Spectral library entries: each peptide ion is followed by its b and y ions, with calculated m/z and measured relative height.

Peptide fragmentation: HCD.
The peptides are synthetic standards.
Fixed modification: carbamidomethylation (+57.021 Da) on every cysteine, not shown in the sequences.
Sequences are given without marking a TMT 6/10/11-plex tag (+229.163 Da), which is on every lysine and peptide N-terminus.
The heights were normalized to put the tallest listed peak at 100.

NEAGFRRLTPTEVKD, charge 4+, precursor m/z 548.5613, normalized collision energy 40
134.045	6	y_1
344.213	19	b_1
354.200	19	b_7+++
391.895	3	b_8+++
452.746	3	b_6++
459.261	6	y_6++
473.256	61	b_2
491.303	100	y_2
491.611	3	b_11+++
509.785	6	y_7++
530.796	6	b_7++
534.625	29	b_12+++
567.648	10	b_13+++
573.663	39	y_13+++
590.371	42	y_3
601.314	10	b_4
686.388	3	b_10++
719.414	35	y_4
801.433	16	b_12++
820.461	16	y_5
850.968	6	b_13++
917.514	16	y_6

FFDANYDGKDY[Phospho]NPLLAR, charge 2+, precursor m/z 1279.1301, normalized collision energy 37
175.119	43	y_1
246.156	18	y_2
359.240	19	y_3
377.239	48	b_1
472.324	3	y_4
524.307	17	b_2
569.377	34	y_5
639.334	100	b_3
683.420	8	y_6
710.371	12	b_4
728.382	18	y_10++
816.409	7	b_10++
824.414	18	b_5
867.427	2	y_12++
926.450	35	y_7
959.967	8	y_14++
987.477	9	b_6
994.945	6	b_12++
1041.476	7	y_8
1043.472	3	b_13++
1091.014	4	y_16++
1102.504	45	b_7
1156.556	3	b_15++
1455.756	23	y_10
1631.811	7	b_10
1918.926	3	y_14

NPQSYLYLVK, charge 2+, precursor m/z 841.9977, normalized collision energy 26
344.213	100	b_1
376.276	51	y_1
441.266	3	b_2
475.344	25	y_2
569.324	11	b_3
588.428	18	y_3
656.357	10	b_4
670.395	19	y_9++
751.492	20	y_4
819.420	14	b_5
864.576	15	y_5
932.504	17	b_6
1027.639	9	y_6
1095.567	15	b_7
1114.671	12	y_7
1208.651	16	b_8
1307.720	25	b_9
1339.782	64	y_9

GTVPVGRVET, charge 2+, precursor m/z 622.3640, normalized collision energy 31
287.192	11	b_1
388.239	39	b_2
448.779	50	b_7++
487.308	100	b_3
498.314	11	b_8++
562.835	94	b_9++
683.429	33	b_5
740.450	11	b_6
757.420	67	y_7
856.489	17	y_8
957.536	11	y_9